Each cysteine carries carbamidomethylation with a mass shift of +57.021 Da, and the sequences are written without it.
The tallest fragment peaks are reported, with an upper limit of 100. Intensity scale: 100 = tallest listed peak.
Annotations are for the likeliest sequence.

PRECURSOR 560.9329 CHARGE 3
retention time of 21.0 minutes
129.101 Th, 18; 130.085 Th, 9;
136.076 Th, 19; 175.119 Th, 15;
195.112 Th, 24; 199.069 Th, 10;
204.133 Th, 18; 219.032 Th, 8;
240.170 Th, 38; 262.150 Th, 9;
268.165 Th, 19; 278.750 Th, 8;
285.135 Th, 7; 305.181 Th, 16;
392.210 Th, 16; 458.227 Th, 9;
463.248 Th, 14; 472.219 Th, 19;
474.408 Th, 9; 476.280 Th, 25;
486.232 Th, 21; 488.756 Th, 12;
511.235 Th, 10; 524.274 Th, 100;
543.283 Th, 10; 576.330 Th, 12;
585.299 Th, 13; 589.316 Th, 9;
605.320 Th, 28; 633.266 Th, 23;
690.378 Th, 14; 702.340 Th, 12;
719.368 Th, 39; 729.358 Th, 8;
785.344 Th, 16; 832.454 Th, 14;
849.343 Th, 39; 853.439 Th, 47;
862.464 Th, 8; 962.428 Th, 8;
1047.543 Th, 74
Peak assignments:
175.119,y1 +R
262.150,y2 +S
476.280,y4 +TL
605.320,y5 +E
719.368,y6 +N
832.454,y7 +L
486.232,b4
633.266,b5 +M(+15.99)
849.343,b7 +TD
962.428,b8 +L
702.340,y6-NH3
785.344,b7-CH4SO
458.227,int(LNET)
Proposed peptide: RAEEM(+15.99)TDLNETLSR
Probability correct: 99%
Modified residues: oxidation on M5
Theoretical neutral mass: 1679.7785 Da
Protein match: Non-muscle myosin heavy chain II (nmy-2, Q22869)

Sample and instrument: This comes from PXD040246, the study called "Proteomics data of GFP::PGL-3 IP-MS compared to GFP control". The sample originates from Caenorhabditis elegans. Experimental condition: material: embryos; treatment: heat stress (26 °C); extract: GFP-Trap immunoprecipitation. The protease here was trypsin. Fragmentation was carried out by HCD, with Orbitrap Exploris 480 as the instrument.